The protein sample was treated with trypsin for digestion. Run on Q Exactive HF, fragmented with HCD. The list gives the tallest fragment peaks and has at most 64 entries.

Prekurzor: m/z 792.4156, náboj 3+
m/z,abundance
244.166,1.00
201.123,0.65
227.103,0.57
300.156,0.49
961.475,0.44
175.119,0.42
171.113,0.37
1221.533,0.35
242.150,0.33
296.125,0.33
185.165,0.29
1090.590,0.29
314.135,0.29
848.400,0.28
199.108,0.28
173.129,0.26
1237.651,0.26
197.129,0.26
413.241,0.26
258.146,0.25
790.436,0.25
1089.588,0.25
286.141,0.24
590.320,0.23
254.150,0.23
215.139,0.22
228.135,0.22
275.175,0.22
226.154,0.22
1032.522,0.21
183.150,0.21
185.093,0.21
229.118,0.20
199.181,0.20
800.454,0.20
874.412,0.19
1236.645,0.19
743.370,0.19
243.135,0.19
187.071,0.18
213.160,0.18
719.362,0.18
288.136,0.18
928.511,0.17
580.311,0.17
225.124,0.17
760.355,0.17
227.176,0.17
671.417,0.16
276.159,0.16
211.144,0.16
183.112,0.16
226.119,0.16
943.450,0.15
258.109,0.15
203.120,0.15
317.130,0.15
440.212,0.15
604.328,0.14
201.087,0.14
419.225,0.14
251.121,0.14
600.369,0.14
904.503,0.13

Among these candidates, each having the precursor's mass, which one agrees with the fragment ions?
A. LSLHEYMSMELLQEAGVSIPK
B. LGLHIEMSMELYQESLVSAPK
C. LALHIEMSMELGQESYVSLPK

Result: A, LSLHEYMSMELLQEAGVSIPK. The b and y ions that match come to 10 for A, 2 for B and 1 for C.

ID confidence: 99%
Fragment annotation: [(173.129, "a2"), (183.112, "b2-H2O"), (201.123, "b2"), (226.154, "y2-H2O"), (228.135, "int(AGV)"), (244.166, "y2"), (258.109, "int(EAG)"), (580.311, "b5"), (600.369, "y6"), (671.417, "y7"), (743.370, "b6"), (800.454, "y8"), (874.412, "b7"), (928.511, "y9"), (943.450, "b8-H2O"), (1221.533, "b10")]